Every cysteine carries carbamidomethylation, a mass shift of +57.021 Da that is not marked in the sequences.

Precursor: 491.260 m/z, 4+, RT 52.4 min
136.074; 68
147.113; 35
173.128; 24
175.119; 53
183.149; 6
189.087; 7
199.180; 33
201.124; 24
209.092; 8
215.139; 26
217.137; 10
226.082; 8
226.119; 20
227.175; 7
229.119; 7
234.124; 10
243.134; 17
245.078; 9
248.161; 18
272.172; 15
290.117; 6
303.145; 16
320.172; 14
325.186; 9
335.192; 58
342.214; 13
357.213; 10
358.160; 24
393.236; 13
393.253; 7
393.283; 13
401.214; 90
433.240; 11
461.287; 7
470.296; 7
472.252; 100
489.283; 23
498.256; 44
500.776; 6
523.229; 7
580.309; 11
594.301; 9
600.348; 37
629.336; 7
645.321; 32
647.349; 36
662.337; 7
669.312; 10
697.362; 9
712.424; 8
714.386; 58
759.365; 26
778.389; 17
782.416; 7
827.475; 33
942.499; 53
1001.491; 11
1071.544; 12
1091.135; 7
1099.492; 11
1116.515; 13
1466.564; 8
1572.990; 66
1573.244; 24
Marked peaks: 175.119 = y1; 401.214 = y3; 472.252 = y4; 600.348 = y5; 714.386 = y6; 827.475 = y7; 942.499 = y8; 1071.544 = y9; 342.214 = b3; 489.283 = b4; 647.349 = b6; 778.389 = b7; 697.362 = y6-NH3; 325.186 = b3-NH3; 629.336 = b6-H2O; 461.287 = a4; 290.117 = internal-TGM; 358.160 = internal-LED
Interpretation: KVNFTGMLEDLNKAPER [almost certain]
Chemical formula: C85H140N24O27S
Calculated mass: 1961.0040 Da
Share of listed intensity explained: 42%
Backbone bonds with an ion: 12 of 16
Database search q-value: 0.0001
Protein: Aspartate aminotransferase (G4VC15)
Residues: 159-175
Observed mass: 1961.011 Da

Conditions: Sampled organism(s): Schistosoma mansoni. Sample details: material: esophageal fragment; time: adult, 45 days after mouse infection. The digesting enzyme was trypsin.